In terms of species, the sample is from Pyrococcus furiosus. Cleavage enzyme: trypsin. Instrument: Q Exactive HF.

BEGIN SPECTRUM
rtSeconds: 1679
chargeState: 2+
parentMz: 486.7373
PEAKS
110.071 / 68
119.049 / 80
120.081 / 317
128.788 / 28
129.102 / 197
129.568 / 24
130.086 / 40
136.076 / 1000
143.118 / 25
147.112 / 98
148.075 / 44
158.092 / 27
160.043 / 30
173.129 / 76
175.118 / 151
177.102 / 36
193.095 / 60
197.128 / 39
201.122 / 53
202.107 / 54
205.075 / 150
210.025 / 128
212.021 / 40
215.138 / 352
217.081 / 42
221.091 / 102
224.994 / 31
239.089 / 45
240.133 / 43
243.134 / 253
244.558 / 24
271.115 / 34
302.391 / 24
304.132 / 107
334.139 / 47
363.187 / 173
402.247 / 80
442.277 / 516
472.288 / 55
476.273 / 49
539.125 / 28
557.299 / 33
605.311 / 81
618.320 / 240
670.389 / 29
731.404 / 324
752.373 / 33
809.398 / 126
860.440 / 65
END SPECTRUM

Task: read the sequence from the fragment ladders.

The precursor at m/z 486.7373 with charge 2+ has a neutral mass of 971.460 Da.

y series | from C-terminus | start H2O + H+ (19.018):
y1 147.112: +128.094 = K
y3 363.187: +216.075 = perhaps C + L/I, or D + T, or E + S (order unknown)
y4 476.273: +113.086 = L/I
y5 605.311: +129.038 = E
y6 752.373: +147.062 = F
y7 809.398: +57.025 = G
Subtracting the last y ion from MH+: 163.07 = Y

Combined: YGFEL<216.075>K. These steps give only the mass of each gap. Any L could be I.

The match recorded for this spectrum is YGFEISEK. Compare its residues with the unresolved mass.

216.075 Da is SE, whose residues add up to 216.075.
The peptide's calculated mass is 971.460 Da.

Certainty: very high
Fragment ions:
  120.08 immonium F
  129.10 y1-H2O
  130.09 y1-NH3
  136.08 immonium Y
  147.11 y1
  193.10 a2
  221.09 b2
  334.14 internal GFE
  363.19 y3
  476.27 y4
  605.31 y5
  752.37 y6
  809.40 y7